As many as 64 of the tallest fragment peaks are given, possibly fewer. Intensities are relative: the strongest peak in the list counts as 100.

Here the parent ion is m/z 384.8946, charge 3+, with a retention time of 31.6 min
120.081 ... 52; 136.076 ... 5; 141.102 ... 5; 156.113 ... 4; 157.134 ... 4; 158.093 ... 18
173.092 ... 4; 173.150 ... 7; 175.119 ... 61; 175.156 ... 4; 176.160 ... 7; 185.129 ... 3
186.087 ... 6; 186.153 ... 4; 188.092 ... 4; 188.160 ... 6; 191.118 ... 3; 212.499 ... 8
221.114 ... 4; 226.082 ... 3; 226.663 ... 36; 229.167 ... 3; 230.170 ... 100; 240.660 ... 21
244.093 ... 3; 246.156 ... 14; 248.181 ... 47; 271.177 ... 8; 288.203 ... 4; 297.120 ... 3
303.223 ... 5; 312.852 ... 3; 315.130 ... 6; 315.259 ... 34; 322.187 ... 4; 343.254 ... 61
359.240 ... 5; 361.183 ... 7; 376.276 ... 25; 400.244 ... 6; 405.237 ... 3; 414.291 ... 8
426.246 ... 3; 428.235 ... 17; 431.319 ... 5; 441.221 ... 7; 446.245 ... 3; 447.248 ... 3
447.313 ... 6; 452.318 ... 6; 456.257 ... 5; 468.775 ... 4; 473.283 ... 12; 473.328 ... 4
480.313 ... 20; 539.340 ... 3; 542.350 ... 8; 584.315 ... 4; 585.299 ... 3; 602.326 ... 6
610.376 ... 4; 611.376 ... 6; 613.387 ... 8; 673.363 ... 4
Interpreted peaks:
ion	m/z
y1 +R	175.119
y2 +I	288.203
y3 +A	359.240
y4 +N	473.283
y5 +E	602.326
y6 +A	673.363
b1 +[TMT6plex]-I	343.254
b2 +H	480.313
b2++	240.660
y1-NH3	158.093
y2-NH3	271.177
y4-NH3	456.257
y5-H2O	584.315
y5-NH3	585.299
a1	315.259
a2	452.318
internal AEN-H2O	297.120
internal AEN	315.130
cleaved tag	230.170
Match: [TMT6plex]-IHAENAIR
Assignment confidence: secure
Molecular formula: C47[13C]4H86N15[15N]O14
Theoretical neutral mass: 1151.6614 Da
Precursor mass error: +0.5 ppm
Share of listed intensity explained: 50%
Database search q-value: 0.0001
Neutral mass: 1151.662 Da

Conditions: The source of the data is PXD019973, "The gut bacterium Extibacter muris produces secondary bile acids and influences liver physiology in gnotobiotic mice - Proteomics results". The sample was obtained from Mus musculus. The sample: material: liver. The proteins had been digested by trypsin. Measured on Q Exactive HF.